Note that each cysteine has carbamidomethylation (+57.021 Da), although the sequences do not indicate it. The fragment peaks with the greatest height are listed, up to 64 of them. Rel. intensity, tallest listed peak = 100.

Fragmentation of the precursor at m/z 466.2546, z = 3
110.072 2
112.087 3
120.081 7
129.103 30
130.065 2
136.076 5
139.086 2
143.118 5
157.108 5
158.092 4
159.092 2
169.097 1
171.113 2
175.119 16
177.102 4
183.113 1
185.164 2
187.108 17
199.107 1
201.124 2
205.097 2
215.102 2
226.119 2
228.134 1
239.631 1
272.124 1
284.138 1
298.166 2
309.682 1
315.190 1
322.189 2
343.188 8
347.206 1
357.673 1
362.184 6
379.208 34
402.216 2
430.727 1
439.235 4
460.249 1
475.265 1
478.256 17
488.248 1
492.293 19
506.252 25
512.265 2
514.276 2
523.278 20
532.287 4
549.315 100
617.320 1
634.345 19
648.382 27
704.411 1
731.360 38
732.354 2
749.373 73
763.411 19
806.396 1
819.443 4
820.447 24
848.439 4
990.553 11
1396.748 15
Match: RWYKDVGLGFR
Estimated confidence: secure
PTMs: none; Formula: C66H97N19O15; Calculated mass: 1395.7412 Da; Precursor mass error: +0.6 ppm; Bonds covered: 9 of 10; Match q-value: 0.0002; Protein's organism: Verticillium dahliae; Neutral mass: 1395.742 Da; Stretches of unproven order: R1-W2
Peak assignments: 112.087 = imm R-17 | 120.081 = imm F | 136.076 = imm Y | 143.118 = int. GL-28 | 157.108 = y1-18 | 158.092 = y1-17 | 159.092 = imm W | 171.113 = int. GL | 175.119 = y1 | 177.102 = int. GF-28 | 187.108 = int. DV-28 | 205.097 = int. GF | 215.102 = int. DV | 228.134 = int. GLG | 272.124 = int. DVG | 315.190 = a2 | 322.189 = y2 | 343.188 = b2 | 362.184 = y3-17 | 379.208 = y3 | 460.249 = precursor-18^3+ | 475.265 = y4-17 | 478.256 = a3 | 492.293 = y4 | 506.252 = b3 | 532.287 = y5-17 | 549.315 = y5 | 617.320 = b4-17 | 634.345 = b4 | 648.382 = y6 | 731.360 = b5-18 | 732.354 = b5-17 | 749.373 = b5 | 763.411 = y7 | 820.447 = a6 | 848.439 = b6 | 1396.748 = precursor

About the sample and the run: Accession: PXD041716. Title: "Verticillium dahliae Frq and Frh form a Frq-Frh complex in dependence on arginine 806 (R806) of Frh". Origin (species): Verticillium dahliae JR2. Conditions of this sample: strain: JR2; material: mycelium; medium: simulated xylem medium; time: 2 days; extract: GFP pull-down eluate. Protease used: trypsin. Data acquired on Q Exactive HF. Multiply charged fragments may be listed at their singly charged m/z, since the data were charge-deconvoluted.